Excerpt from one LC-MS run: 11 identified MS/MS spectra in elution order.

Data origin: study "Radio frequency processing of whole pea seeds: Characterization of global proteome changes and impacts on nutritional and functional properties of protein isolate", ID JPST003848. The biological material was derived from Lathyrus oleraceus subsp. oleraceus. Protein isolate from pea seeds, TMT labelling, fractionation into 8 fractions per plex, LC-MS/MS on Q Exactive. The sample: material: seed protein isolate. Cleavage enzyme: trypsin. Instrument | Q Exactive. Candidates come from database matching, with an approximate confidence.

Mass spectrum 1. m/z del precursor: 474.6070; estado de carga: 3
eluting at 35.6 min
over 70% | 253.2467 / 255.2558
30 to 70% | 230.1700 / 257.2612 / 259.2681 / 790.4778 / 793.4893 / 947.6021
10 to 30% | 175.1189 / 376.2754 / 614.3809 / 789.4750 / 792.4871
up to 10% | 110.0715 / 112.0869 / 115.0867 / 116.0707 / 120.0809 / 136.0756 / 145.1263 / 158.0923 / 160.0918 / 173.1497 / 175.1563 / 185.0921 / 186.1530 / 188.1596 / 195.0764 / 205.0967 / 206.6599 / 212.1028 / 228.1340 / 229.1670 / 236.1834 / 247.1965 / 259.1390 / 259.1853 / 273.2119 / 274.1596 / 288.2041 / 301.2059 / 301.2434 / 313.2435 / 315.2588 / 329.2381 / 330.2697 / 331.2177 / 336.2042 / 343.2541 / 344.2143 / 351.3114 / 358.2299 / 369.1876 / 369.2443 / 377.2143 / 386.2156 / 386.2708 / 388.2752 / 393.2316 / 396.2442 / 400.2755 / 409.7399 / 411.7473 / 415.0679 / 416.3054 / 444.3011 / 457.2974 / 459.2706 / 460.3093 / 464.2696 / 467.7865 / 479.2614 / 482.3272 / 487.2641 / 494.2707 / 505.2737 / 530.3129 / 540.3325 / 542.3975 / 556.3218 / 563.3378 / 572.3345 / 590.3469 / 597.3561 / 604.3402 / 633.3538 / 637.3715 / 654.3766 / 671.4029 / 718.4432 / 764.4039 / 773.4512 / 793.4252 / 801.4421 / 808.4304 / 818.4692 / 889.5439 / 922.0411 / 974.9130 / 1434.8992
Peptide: (+229.16)-RIDGFVQTTR
Match confidence: probable
Close rivals: -
Modified residues: a TMT 6/10/11-plex tag on the N-terminus
Formula: C59[13C]4H105N18[15N]O18
Explained intensity: 23%
Bonds covered: 7 of 9
Source protein: Thioredoxin-like protein cxxs1 (KIW84_015597, A0A9D5H0M8)
Assignments: tag ion (230.17) | a5 (790.48) | y1 (175.12) | b3 (614.38) | imm F (120.08) | b4-NH3 (654.38) | y4 (505.27) | y1-NH3 (158.09) | b3-NH3 (597.36) | b1 (386.27) | y3 (377.21) | y7 (808.43) | b5²⁺ (409.74) | b6²⁺ (459.27) | imm R-NH3 (112.09) | b5 (818.47) | y5 (604.34) | b5-NH3 (801.44) | b4²⁺ (336.20) | y4-H2O (487.26) | b2-NH3 (482.33) | b4 (671.40) | y2-NH3 (259.14)

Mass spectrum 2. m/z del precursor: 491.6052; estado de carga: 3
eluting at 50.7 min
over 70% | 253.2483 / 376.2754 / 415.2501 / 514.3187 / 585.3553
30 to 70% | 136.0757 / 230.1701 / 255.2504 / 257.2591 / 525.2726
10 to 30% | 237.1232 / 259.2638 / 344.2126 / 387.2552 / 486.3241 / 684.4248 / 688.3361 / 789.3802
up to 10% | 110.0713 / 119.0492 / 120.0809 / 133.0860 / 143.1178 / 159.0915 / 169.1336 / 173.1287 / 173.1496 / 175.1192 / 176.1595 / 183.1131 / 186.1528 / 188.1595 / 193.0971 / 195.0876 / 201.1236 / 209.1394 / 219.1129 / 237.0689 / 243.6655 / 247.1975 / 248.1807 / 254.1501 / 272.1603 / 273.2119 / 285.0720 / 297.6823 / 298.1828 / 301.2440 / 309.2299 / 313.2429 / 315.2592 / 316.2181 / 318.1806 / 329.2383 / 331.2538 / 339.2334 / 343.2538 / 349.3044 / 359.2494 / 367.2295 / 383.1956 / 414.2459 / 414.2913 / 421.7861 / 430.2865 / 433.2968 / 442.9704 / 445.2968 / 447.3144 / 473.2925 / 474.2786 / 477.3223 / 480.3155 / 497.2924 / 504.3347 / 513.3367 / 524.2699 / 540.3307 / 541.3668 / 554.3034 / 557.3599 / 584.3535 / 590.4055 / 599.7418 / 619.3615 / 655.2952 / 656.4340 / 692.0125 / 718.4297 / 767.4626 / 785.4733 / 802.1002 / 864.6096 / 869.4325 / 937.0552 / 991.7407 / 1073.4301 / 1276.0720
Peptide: [+229.1629]-NAVAVTYC[+45.9877]K[+229.1629]
Match confidence: probable
Close rivals: -
Source protein: 40S ribosomal protein S16 (KIW84_010238, A0A9D4YMT2)
Assignments: b4 (585.36) | y1 (376.28) | b3 (514.32) | b2 (415.25) | y2 (525.27) | tag ion (230.17) | imm Y (136.08) | b1 (344.21) | y3 (688.34) | a2 (387.26) | b5 (684.42) | y4 (789.38) | a3 (486.32) | b6-H2O (767.46) | a4 (557.36) | a1 (316.22) | int VT (201.12) | int AVT-H2O (254.15) | a5 (656.43) | b6 (785.47) | int VT-H2O (183.11) | y1-NH3 (359.25) | int VT-CO (173.13) | int AVT (272.16) | b3-NH3 (497.29)

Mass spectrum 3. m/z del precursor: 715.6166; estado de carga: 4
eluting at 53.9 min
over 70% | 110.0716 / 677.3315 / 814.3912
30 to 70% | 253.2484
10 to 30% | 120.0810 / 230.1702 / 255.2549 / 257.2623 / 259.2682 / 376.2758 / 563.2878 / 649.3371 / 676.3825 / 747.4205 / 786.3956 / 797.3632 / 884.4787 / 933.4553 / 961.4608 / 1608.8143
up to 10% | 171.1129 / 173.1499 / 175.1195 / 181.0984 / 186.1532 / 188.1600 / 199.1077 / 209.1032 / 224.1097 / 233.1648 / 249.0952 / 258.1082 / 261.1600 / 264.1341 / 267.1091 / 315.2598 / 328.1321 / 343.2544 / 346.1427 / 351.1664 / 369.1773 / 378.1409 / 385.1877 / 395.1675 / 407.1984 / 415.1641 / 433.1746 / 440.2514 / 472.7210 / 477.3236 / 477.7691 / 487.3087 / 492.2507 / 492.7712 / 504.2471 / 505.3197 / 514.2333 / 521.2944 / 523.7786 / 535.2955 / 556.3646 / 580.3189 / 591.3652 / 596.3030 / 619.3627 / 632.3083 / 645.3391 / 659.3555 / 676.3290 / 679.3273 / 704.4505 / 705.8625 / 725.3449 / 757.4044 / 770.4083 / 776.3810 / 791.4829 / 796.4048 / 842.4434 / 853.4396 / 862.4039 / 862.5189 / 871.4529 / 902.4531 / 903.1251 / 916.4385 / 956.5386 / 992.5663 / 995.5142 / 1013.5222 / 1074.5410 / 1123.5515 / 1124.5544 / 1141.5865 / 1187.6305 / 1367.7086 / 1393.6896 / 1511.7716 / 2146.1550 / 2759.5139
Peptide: [+229.1629]-IC[+45.9877]ANHFIIPTM[+15.9949]SVQEHAGNEK[+229.1629]
Match confidence: probable
Close rivals: -
Source protein: Ran-binding protein 1 c (KIW84_065127, A0A9D4WEG6)
Assignments: b4 (677.33) | b5 (814.39) | imm H (110.07) | a5 (786.40) | b6 (961.46) | tag ion (230.17) | y4 (676.38) | y5 (747.42) | y6 (884.48) | imm F (120.08) | y1 (376.28) | b5-NH3 (797.36) | b3 (563.29) | a4 (649.34) | y13-CH4SO (1608.81) | y7 (1013.52) | b1 (343.25) | b7 (1074.54) | y8 (1141.59) | b2 (492.25) | y2 (505.32) | y3 (619.36) | int PT-H2O (181.10) | int PT (199.11) | y8-NH3 (1124.55) | int FI-CO (233.16) | int PT-CO (171.11) | b8 (1187.63) | a1 (315.26) | int PTM[+15.9949]S (433.17) | int PTM[+15.9949]-H2O (328.13) | int QE (258.11) | int HA (209.10) | int PTM[+15.9949] (346.14) | b10-H2O (1367.71) | y12-CH4SO (1511.77) | y7-H2O (995.51) | int EH (267.11) | b6-NH3²⁺ (472.72) | y4-NH3 (659.36) | a3 (535.30) | int FI (261.16) | int QEH (395.17) | y2-H2O (487.31)

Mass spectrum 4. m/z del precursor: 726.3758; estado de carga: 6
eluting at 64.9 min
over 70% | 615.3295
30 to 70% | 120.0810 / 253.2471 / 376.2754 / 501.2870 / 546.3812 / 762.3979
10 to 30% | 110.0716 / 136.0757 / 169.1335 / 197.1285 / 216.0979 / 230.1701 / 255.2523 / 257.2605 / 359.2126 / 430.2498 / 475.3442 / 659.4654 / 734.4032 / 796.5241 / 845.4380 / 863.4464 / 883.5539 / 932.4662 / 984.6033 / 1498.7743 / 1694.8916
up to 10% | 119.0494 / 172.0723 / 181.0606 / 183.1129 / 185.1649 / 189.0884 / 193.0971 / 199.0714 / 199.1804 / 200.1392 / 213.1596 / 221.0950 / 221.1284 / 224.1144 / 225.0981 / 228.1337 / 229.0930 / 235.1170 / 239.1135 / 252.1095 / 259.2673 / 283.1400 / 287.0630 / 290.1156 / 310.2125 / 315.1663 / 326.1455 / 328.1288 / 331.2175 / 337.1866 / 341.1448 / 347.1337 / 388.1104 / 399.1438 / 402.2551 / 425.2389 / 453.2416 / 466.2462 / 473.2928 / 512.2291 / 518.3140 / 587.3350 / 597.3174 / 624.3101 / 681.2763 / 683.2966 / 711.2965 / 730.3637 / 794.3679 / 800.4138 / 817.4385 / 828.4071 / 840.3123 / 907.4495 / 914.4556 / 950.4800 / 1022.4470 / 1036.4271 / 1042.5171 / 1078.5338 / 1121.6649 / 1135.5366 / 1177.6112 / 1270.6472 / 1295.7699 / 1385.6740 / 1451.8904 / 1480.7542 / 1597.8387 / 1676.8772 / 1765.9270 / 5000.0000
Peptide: [+229.1629]-EAANFTSQVIIM[+15.9949]NHPGQIGNGYAPVLDC[+45.9877]HTSHIAVK[+229.1629]
Match confidence: probable
Close rivals: -
Assignments: b4 (615.33) | imm F (120.08) | y3 (546.38) | b5 (762.40) | b3 (501.29) | y1 (376.28) | imm Y (136.08) | b2 (430.25) | y4 (659.47) | int SQ (216.10) | y13 (1694.89) | y2 (475.34) | int PV-CO (169.13) | b6 (863.45) | tag ion (230.17) | imm H (110.07) | y11 (1498.77) | b7-H2O (932.47) | y6 (883.55) | y5 (796.52) | a5 (734.40) | b1 (359.21) | b6-H2O (845.44) | int PV (197.13) | y7 (984.60) | a4 (587.34) | int PGQ (283.14) | y12 (1597.84) | y10 (1385.67) | int PVLD (425.24) | y8 (1121.66) | int SQV (315.17) | int VI-CO (185.16) | b17²⁺ (1042.52) | y11-H2O (1480.75) | b8 (1078.53) | a3 (473.29) | int C[+45.9877]H (287.06) | b7 (950.48) | int QV-CO (200.14) | int VI (213.16) | int GN (172.07) | y13-H2O (1676.88) | a1 (331.22) | a2 (402.26) | int NH (252.11) | y14 (1765.93) | int GNG (229.09) | b9 (1177.61) | int IM[+15.9949]NH (512.23) | int HTS (326.15) | int PVLDC[+45.9877]H (711.30) | int TS (189.09) | int SH (225.10) | int M[+15.9949]NH (399.14) | int C[+45.9877]HT (388.11) | int PVL (310.21) | int HP (235.12) | int QV (228.13) | int NH-CO (224.11) | b4-H2O (597.32) | int HT (239.11)

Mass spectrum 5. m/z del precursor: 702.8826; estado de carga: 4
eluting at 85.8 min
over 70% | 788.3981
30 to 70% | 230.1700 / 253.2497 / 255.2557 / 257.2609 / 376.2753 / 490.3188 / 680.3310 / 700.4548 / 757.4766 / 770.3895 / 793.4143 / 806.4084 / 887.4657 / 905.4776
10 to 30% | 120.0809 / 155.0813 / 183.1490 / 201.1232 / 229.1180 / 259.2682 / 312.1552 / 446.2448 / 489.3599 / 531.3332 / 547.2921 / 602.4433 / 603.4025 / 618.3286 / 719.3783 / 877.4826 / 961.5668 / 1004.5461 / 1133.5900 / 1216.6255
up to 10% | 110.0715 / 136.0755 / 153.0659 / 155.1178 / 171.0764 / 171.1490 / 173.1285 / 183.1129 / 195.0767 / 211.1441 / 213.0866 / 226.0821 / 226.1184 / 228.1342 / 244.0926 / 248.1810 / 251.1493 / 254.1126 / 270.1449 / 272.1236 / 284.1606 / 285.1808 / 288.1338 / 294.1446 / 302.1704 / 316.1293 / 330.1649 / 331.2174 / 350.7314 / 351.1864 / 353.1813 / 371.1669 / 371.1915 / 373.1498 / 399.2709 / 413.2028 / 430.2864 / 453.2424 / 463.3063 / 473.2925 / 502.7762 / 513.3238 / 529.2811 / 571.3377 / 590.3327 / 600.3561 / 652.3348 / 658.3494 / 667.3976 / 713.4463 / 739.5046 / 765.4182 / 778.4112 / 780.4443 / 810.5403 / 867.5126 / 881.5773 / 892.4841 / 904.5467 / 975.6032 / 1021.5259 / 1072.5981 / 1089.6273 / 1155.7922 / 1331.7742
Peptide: [+229.1629]-TVTC[+45.9877]LVENLDNSYTVAAHLIK[+229.1629]
Match confidence: probable
Close rivals: -
Assignments: y1 (376.28) | tag ion (230.17) | b4 (680.33) | b5 (793.41) | y2 (489.36) | y3 (602.44) | b3 (531.33) | y4 (739.50) | y5 (810.54) | b6 (892.48) | imm H (110.07) | y6 (881.58) | b1 (331.22) | a4 (652.33) | a5 (765.42) | b2 (430.29) | imm Y (136.08) | b3-H2O (513.32) | b7 (1021.53)

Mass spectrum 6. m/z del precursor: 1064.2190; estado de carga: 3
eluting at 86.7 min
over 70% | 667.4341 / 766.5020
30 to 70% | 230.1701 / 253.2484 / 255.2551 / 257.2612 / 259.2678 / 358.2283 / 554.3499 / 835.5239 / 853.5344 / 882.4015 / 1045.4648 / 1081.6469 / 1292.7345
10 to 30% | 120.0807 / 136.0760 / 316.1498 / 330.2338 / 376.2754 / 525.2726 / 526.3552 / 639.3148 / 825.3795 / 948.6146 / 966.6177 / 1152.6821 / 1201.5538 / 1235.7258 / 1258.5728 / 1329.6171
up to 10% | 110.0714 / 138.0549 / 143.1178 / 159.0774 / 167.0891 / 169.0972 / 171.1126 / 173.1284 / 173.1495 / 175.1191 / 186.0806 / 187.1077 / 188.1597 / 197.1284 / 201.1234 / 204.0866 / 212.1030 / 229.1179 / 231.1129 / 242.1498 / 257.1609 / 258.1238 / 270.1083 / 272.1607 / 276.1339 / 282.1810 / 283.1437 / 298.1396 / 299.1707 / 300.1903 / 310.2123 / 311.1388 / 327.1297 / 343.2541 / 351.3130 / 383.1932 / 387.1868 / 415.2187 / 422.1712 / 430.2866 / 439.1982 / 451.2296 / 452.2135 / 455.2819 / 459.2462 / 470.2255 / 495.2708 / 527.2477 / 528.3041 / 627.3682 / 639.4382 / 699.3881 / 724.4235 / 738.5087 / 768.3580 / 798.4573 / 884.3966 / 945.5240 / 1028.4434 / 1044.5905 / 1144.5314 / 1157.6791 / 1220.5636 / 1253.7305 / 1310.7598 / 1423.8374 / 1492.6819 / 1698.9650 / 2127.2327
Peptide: [+229.1629]-QPVIVSLDATGLQFYAGGVYGGENC[+45.9877]K[+229.1629]
Match confidence: probable
Close rivals: -
Source protein: Uncharacterized protein (KIW84_071809, A0A9D4VK09)
Assignments: b4 (667.43) | b5 (766.50) | b3 (554.35) | b6-H2O (835.52) | b1 (358.23) | tag ion (230.17) | b6 (853.53) | b8 (1081.65) | y6 (882.40) | y7 (1045.46) | b11-H2O (1292.73) | b7-H2O (948.61) | y1 (376.28) | b9 (1152.68) | y3 (639.31) | imm Y (136.08) | int SLD (316.15) | y10 (1258.57) | y2 (525.27) | b10-H2O (1235.73) | a3 (526.36) | y5 (825.38) | b7 (966.62) | imm F (120.08) | a1 (330.23) | y9 (1201.55) | y11 (1329.62) | int VSLD (415.22) | a4 (639.44) | b11 (1310.76) | int SL (201.12) | b10 (1253.73) | int PVI (310.21) | int QF (276.13) | y8 (1144.53) | b2 (455.28) | int IVS-H2O (282.18) | int PV (197.13) | int LQ (242.15) | int FY-CO (283.14) | int GLQ (299.17) | int GL-CO (143.12) | int GL (171.11) | int SL-CO (173.13) | b14 (1698.97) | int TG (159.08) | a5 (738.51) | y12 (1492.68) | int QFY (439.20) | b12 (1423.84) | int TGL (272.16) | int SLDA (387.19) | y4 (768.36) | y7-NH3 (1028.44) | int LD (229.12) | int FY (311.14) | int VS-H2O (169.10) | int SLD-H2O (298.14) | y14²⁺ (884.40) | int VS (187.11) | int IVS (300.19)

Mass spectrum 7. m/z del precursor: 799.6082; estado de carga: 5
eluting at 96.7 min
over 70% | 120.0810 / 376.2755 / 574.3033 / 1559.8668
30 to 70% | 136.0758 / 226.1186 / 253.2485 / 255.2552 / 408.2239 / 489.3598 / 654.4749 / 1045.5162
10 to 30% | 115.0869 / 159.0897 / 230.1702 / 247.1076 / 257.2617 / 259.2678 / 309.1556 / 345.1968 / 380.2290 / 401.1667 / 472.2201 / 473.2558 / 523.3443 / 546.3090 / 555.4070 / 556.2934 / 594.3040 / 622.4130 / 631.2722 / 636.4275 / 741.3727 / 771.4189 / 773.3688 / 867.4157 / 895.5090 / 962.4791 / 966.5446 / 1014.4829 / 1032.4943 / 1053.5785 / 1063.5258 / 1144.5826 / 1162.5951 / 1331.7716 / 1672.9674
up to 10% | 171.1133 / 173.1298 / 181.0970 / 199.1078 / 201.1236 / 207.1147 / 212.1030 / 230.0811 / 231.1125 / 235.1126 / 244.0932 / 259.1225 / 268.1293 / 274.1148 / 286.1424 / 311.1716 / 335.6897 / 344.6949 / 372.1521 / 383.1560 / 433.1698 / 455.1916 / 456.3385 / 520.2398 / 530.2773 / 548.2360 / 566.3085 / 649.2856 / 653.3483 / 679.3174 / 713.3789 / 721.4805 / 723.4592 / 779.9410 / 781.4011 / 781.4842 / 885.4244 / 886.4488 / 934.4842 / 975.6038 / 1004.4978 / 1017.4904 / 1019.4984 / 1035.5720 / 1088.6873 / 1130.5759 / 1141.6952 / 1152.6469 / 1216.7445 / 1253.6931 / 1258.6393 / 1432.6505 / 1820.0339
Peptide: (+229.16)-DQTPQYTVPPNVWFGSFPTSDFTVSADGSFLK(+229.16)
Match confidence: probable
Close rivals: -
Modified residues: a TMT 6/10/11-plex tag on the N-terminus and a TMT 6/10/11-plex tag on K32
Formula: C180[13C]8H271N39[15N]2O55
Explained intensity: 58%
Bonds covered: 15 of 31
Source protein: DUF985 domain-containing protein (KIW84_040664, A0A9D4X603)
Assignments: b3 (574.30) | imm F (120.08) | y1 (376.28) | y2 (489.36) | b7-H2O (1045.52) | imm Y (136.08) | int VPPN (408.22) | int PQ (226.12) | y3 (636.43) | tag ion (230.17) | int PTSD (401.17) | int PPN (309.16) | b2 (473.26) | b7 (1063.53) | imm W (159.09) | y6 (895.51) | b6 (962.48) | y8 (1053.58) | a3 (546.31) | b3-H2O (556.29) | b8 (1162.60) | b1 (345.20) | int PPNVW (594.30) | b8-H2O (1144.58) | y7 (966.54) | int PPNVWF (741.37) | y4 (723.46) | int TP-CO (171.11) | int TP (199.11) | b5-H2O (781.40) | int PN (212.10) | int TV-CO (173.13) | int PTSDF (548.24) | int PNV (311.17) | y9 (1152.65) | a6 (934.48) | int ADG (244.09) | int PTS-H2O (268.13) | int TP-H2O (181.10) | y10 (1253.69) | b4-H2O (653.35) | int PTS (286.14) | int TV (201.12) | y8-H2O (1035.57) | int PTSDFT (649.29)

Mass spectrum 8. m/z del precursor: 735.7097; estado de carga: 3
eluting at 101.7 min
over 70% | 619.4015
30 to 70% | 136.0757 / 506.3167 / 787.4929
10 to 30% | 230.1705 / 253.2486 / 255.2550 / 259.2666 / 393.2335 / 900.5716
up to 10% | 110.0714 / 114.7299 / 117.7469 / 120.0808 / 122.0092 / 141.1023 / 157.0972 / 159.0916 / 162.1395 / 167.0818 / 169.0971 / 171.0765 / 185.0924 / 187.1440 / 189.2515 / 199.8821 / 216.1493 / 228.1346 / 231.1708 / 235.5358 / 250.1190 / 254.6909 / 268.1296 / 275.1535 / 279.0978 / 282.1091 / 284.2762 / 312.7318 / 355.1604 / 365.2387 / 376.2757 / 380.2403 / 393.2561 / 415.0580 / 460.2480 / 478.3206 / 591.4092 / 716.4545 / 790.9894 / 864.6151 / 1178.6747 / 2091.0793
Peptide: [+229.1629]-YLLPALYDPSTSSC[+45.9877]STLV
Match confidence: probable
Close rivals: -
Source protein: Protein PHOSPHATE-INDUCED 1 (KIW84_054036, A0A9D4WUB6)
Assignments: b3 (619.40) | b2 (506.32) | b5 (787.49) | imm Y (136.08) | b1 (393.23) | tag ion (230.17) | b6 (900.57) | int PA (169.10) | b8 (1178.67) | int PS (185.09) | int PS-H2O (167.08) | b4 (716.45) | int YD (279.10) | a1 (365.24) | a2 (478.32) | a3 (591.41) | int PA-CO (141.10) | int PS-CO (157.10) | y2 (231.17)

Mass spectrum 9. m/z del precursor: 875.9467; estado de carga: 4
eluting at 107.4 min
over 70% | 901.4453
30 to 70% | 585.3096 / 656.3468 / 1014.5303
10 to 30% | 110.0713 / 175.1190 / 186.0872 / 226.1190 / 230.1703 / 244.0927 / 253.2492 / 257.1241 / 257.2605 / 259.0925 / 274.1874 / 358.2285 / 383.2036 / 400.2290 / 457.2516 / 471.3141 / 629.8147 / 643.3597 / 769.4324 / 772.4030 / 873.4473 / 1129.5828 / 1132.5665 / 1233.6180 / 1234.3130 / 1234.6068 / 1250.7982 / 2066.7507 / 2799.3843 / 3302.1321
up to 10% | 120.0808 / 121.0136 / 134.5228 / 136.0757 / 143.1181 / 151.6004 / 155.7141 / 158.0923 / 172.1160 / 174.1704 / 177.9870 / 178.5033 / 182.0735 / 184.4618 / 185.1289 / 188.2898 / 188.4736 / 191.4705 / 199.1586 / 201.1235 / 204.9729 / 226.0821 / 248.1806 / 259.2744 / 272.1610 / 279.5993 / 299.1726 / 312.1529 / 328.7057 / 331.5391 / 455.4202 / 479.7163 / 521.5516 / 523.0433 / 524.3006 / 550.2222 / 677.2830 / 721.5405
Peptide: [+229.1629]-QIGDEEINEEALGQALSAAVTC[+45.9877]TILAGAGPQR
Match confidence: probable
Close rivals: -
Source protein: COP9 signalosome complex subunit 4 (KIW84_074812, A0A9D4VTR6)
Assignments: b6 (901.45) | b7 (1014.53) | y6 (585.31) | y7 (656.35) | tag ion (230.17) | int NE (244.09) | b4 (643.36) | y8 (769.43) | y11 (1132.57) | y4 (457.25) | b1 (358.23) | b5 (772.40) | int PQ (226.12) | y12 (1233.62) | int GQ (186.09) | y1 (175.12) | y3 (400.23) | int GQA (257.12) | y18²⁺ (873.45) | y3-NH3 (383.20) | b2 (471.31) | int EE (259.09) | int NE-H2O (226.08) | int ALS (272.16) | int LS (201.12) | int LGQ (299.17) | int AL (185.13) | y1-NH3 (158.09)

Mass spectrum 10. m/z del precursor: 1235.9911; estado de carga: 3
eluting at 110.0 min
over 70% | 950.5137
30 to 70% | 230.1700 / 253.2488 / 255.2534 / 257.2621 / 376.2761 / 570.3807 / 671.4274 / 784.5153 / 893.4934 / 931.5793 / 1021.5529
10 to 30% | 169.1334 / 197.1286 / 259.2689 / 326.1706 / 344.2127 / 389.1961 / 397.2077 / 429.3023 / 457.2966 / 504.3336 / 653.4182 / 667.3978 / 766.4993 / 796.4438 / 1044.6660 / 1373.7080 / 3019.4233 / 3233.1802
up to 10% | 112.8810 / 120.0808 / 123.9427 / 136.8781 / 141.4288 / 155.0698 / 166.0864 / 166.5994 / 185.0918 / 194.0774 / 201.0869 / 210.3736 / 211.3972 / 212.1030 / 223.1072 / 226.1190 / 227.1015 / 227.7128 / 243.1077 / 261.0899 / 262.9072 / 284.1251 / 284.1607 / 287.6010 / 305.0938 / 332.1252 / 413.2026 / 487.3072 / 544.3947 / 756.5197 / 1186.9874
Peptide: (+229.16)-NLLTLFLNNEGDISPVEAMEAAIAGPEYQK(+229.16)
Match confidence: probable
Close rivals: -
Modified residues: a TMT 6/10/11-plex tag on the N-terminus and a TMT 6/10/11-plex tag on K30
Formula: C160[13C]8H267N37[15N]2O52S
Explained intensity: 74%
Bonds covered: 14 of 29
Assignments: y6 (950.51) | b5 (784.52) | b6 (931.58) | b4 (671.43) | y5 (893.49) | y1 (376.28) | y7 (1021.55) | tag ion (230.17) | b3 (570.38) | b2 (457.30) | int PV-CO (169.13) | int PVE (326.17) | b7 (1044.67) | y2 (504.33) | b1 (344.21) | y3 (667.40) | int PVEA (397.21) | int PV (197.13) | b5-H2O (766.50) | a2 (429.30) | b4-H2O (653.42) | y4 (796.44) | a5 (756.52) | int ME (261.09) | y2-NH3 (487.31) | int EA (201.09) | int GPE (284.13) | int EAM (332.13) | imm F (120.08) | int DISP (413.20) | int SP (185.09) | int AGP (226.12) | int SPV (284.16) | int PE (227.10)

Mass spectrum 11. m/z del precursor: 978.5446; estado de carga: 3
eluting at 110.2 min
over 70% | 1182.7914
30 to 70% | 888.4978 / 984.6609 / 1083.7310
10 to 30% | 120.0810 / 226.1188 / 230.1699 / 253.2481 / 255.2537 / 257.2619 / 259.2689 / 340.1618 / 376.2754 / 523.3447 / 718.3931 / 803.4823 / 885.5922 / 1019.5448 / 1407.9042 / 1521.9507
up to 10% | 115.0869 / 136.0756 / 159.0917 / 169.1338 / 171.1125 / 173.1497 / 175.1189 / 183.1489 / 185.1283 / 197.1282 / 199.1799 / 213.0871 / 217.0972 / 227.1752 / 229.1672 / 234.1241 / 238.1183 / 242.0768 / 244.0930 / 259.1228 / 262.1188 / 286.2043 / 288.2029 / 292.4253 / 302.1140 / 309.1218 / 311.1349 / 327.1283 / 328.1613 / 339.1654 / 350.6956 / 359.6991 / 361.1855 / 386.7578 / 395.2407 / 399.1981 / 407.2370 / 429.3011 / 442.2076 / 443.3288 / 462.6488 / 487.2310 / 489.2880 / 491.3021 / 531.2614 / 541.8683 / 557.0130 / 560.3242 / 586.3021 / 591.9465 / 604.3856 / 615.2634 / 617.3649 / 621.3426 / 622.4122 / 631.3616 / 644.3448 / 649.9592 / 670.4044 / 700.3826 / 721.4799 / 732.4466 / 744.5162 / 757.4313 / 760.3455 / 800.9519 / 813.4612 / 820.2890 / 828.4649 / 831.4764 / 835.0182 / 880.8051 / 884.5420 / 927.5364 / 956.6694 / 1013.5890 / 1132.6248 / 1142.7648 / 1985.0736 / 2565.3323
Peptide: (+229.16)-TSAAASLGMILLWDVDSGLAQLDK(+229.16)
Match confidence: secure
Close rivals: -
Modified residues: a TMT 6/10/11-plex tag on the N-terminus and a TMT 6/10/11-plex tag on K24
Formula: C125[13C]8H219N29[15N]2O40S
Explained intensity: 24%
Bonds covered: 13 of 23
Source protein: 26S proteasome non-ATPase regulatory subunit 2 homolog (KIW84_073756, A0A9D4VQC8)
Assignments: b8 (888.50) | y1 (376.28) | tag ion (230.17) | b9 (1019.54) | y5 (803.48) | b6 (718.39) | b5 (631.36) | y2 (491.30) | b4 (560.32) | imm W (159.09) | b10 (1132.62) | b7 (831.48) | y4 (732.45) | b6-H2O (700.38) | b7-H2O (813.46) | y3 (604.39) | b3 (489.29)